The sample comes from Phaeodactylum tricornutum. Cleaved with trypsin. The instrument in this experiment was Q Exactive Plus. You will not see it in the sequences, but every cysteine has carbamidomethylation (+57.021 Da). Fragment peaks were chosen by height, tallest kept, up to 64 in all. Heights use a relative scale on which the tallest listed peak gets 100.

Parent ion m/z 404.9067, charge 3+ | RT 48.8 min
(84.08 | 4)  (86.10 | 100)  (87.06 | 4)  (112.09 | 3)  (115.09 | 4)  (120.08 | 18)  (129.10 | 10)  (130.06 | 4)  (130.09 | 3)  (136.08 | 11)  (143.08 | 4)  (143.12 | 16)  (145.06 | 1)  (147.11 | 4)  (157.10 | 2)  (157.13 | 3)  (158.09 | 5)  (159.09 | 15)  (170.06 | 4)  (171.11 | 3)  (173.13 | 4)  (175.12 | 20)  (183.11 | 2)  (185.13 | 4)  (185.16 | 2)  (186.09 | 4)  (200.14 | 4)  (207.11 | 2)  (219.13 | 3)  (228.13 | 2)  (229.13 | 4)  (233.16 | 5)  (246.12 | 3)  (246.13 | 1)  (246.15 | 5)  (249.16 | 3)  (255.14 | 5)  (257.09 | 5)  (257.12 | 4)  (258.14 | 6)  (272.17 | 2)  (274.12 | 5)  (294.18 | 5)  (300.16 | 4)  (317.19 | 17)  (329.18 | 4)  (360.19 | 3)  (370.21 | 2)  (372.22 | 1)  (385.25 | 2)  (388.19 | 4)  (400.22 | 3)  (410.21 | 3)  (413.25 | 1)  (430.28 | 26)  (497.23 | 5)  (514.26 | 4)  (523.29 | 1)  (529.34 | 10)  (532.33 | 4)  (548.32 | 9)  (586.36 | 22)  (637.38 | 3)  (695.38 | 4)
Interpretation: SGLAANIGVLAAR (near certain, 99%)
Monoisotopic mass: 1211.6986 Da
Precursor error: -0.3 ppm
Share of listed intensity explained: 68%
Measured neutral mass: 1211.698 Da
Stretches of unproven order: S1-G2
Fragment annotation:
  175.12 y1 +R
  246.15 y2 +A
  317.19 y3 +A
  430.28 y4 +L
  529.34 y5 +V
  586.36 y6 +G
  145.06 b2 +SG
  258.14 b3 +L
  329.18 b4 +A
  400.22 b5 +A
  514.26 b6 +N
  158.09 y1-NH3
  229.13 y2-NH3
  300.16 y3-NH3
  413.25 y4-NH3
  497.23 b6-NH3
  372.22 a5
  115.09 int AA-CO
  129.10 int GV-CO
  143.08 int AA
  143.12 int GL-CO
  157.10 int GV
  157.13 int LA-CO
  171.11 int GL
  185.13 int LA
  186.09 int AN
  200.14 int NI-CO
  228.13 int NI
  257.12 int AAN
  370.21 int LAAN
  86.10 L/I immonium
  87.06 N immonium
  112.09 R-NH3 immonium